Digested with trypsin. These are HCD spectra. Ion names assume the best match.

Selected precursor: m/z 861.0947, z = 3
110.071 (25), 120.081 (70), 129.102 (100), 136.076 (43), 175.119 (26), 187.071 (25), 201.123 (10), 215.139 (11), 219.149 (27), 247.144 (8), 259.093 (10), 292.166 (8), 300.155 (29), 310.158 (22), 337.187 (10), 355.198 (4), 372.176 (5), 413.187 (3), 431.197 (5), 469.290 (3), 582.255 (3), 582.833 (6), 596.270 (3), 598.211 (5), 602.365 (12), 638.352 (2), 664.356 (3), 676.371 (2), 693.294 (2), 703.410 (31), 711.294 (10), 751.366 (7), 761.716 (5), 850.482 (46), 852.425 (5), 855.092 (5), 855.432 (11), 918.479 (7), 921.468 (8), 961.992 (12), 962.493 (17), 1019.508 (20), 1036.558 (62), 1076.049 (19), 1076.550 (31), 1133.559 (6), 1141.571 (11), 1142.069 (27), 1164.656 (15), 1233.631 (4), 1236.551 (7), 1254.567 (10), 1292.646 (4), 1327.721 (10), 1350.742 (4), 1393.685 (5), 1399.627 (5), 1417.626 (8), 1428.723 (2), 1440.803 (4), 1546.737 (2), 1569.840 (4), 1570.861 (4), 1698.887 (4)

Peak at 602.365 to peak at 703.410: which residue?
Spacing 101.045 -> threonine (T), residue mass 101.048.

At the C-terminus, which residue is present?
Arginine (R)

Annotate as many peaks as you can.
175.119: y1 +R, 602.365: y5, 703.410: y6 +T, 850.482: y7 +F, 1036.558: y8 +W, 1164.656: y9 +K, 582.833: y9(2+), 1327.721: y10 +Y, 664.356: y10(2+), 1440.803: y11 +L, 1569.840: y12 +E, 1698.887: y13 +E, 918.479: y14(2+) +H, 961.992: y15(2+) +S, 1019.508: y16(2+) +D, 1076.049: y17(2+) +L, 1141.571: y18(2+) +M, 187.071: b2 +EG, 300.155: b3 +L, 431.197: b4 +M, 1254.567: b11, 1417.626: b12 +Y, 413.187: b4-18, 1236.551: b11-18, 1399.627: b12-18, 855.092: p-18(3+), 259.093: internal EE, 292.166: internal YK, 372.176: internal EEL, 110.071: immonium H, 120.081: immonium F, 136.076: immonium Y, 855.432: p-18(3+) isotope, 962.493: y15(2+) isotope, 1076.550: y17(2+) isotope, 1142.069: y18(2+) isotope

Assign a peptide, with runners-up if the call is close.
EGLMLDSHEELYKWFTSQVIR, 99%

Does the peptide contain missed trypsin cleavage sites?
The missed-cleavage count is 1, with no cut after K13.

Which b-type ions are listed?
b2, b3, b4, b11 and b12.

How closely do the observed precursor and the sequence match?
The calculated m/z is 861.0967, so the error is -2.3 ppm.